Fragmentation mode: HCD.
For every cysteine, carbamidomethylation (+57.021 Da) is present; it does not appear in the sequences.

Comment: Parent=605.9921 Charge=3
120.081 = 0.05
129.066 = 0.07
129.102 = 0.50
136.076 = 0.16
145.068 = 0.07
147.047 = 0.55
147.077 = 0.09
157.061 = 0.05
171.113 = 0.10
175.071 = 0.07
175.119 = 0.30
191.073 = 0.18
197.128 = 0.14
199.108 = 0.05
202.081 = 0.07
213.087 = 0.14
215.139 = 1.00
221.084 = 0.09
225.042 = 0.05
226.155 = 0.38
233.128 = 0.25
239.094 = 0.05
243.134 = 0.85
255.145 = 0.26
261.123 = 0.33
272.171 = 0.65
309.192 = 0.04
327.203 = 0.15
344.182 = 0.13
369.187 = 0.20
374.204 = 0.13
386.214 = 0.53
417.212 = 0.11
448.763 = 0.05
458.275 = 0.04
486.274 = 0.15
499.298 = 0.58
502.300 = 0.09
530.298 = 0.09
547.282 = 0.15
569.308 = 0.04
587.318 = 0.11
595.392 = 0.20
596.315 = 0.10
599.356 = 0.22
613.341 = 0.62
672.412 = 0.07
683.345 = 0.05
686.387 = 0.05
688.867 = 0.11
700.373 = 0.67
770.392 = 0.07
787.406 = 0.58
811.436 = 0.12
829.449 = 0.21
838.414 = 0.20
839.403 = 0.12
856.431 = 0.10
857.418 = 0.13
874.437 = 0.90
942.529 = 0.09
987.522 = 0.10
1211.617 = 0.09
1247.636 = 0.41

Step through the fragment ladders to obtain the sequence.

With m/z 605.9921 and charge 3+, the precursor has a neutral mass of 1814.954 Da.

Series: y; read from: C-terminus; start: water plus a proton (19.018):
y1 175.119: +156.101 = R
y2 272.171: +97.052 = P
y3 386.214: +114.043 = N
y4 499.298: +113.084 = L/I
y5 613.341: +114.043 = N
y6 700.373: +87.032 = S
y7 787.406: +87.033 = S
y8 874.437: +87.031 = S
y9 987.522: +113.085 = L/I
y11 1247.636: +260.114 = a gap that fits L/I + M(+15.99), or P + Y (order open)
From the final y ion to the whole peptide (MH+): 568.33 = a gap of unknown composition

With a proton (1.007) as the starting point, the b ladder from the N-terminus reads:
b2 243.134: +242.127 = a gap that fits E + L/I, or K + N (order open)
b3 344.182: +101.048 = T
b? 829.449: +485.267 = a gap of unknown composition
b? 942.529: +113.080 = L/I

Joining the ladders at b 344.182 and y 1247.636: 225.15 = a gap that fits K + P (order open)

Putting the steps together: [242.127]T[225.15][260.114]LSSSNLNPR. This is not a full sequence. Read L as L or I.

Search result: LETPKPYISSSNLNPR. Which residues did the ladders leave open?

The gap of 242.127 is LE, calculated 242.127.
The gap of 225.15 is PK, calculated 225.148.
The gap of 260.114 is PY, calculated 260.116.
The whole peptide comes to 1814.953 Da, against 1814.954 measured.

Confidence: 0.99
What each peak is:
136.076,imm. Y
147.077,SS-CO internal
157.061,SS-H2O internal
171.113,TP-CO internal
175.071,SS internal
175.119,y1+
199.108,TP internal
202.081,SN internal
215.139,a2+
226.155,PK internal
233.128,PY-CO internal
243.134,b2+
255.145,y2-NH3+
261.123,PY internal
272.171,y2+
309.192,TPK-H2O internal
327.203,TPK internal
344.182,b3+
369.187,y3-NH3+
374.204,PYI internal
386.214,y3+
486.274,PKPY internal
499.298,y4+
502.300,KPYI internal
596.315,y5-NH3+
599.356,PKPYI internal
613.341,y5+
683.345,y6-NH3+
686.387,PKPYIS internal
700.373,y6+
787.406,y7+
811.436,b7-H2O+
829.449,b7+
856.431,y8-H2O+
857.418,y8-NH3+
874.437,y8+
942.529,b8+
987.522,y9+
1247.636,y11+